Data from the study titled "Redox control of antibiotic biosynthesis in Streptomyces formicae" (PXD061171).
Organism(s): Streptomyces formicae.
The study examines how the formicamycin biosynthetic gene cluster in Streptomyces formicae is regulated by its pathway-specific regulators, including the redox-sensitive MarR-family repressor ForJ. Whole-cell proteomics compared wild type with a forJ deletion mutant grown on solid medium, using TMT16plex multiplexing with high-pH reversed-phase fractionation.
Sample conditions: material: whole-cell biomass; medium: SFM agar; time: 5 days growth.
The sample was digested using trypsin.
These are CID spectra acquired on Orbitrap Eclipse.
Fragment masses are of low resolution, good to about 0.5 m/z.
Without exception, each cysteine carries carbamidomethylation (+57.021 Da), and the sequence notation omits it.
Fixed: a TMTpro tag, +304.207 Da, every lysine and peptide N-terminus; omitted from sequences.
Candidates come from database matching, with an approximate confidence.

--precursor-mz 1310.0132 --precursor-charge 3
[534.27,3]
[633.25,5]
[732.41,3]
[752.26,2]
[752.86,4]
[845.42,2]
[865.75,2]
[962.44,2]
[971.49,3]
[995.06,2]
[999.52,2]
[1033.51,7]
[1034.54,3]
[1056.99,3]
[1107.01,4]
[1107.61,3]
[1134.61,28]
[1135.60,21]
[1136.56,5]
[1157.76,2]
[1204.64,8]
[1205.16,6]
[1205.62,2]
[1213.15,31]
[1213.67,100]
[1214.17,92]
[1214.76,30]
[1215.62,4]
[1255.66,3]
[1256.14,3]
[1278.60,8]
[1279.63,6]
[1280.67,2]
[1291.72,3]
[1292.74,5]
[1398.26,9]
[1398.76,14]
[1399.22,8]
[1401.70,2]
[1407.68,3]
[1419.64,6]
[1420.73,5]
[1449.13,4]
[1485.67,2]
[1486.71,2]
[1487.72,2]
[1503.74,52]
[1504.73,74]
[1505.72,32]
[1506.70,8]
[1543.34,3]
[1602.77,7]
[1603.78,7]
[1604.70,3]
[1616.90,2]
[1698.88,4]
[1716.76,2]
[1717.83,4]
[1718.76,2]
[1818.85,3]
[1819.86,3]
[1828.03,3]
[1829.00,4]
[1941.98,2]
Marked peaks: 534.27 y4+; 633.25 y5+ +V; 732.41 y6+ +V; 845.42 y7+ +L; 1278.60 y11+; 1503.74 y14+ +PGA; 1602.77 y15+ +V; 1716.76 y16+ +N; 962.44 b6+; 1033.51 b7+ +A; 1134.61 b8+ +T; 1419.64 b11+ +PST; 1828.03 b15+; 1213.15 b21++; 1485.67 y14-H2O+; 1698.88 y16-H2O+; 1401.70 b11-H2O+; 1034.54 b7+ isotope; 1135.60 b8+ isotope; 1279.63 y11+ isotope; 1420.73 b11+ isotope
Likeliest peptide: GENVEEATPSTPVLVLGLTNVPGAGDNFLVVDEDR, probability 90%
Elemental formula: C165[13C]7H276N42[15N]2O60
Theoretical neutral mass: 3927.0074 Da
Precursor mass error: +2.6 ppm
Share of listed intensity explained: 30%
Backbone bonds with an ion: 13 of 34
Organism: Streptomyces formicae
Measured neutral mass: 3927.018 Da
Order not shown by the fragments: G1-E6, P9-T11, P12-V15, L16-T19, P22-A24, G25-F28, D32-R35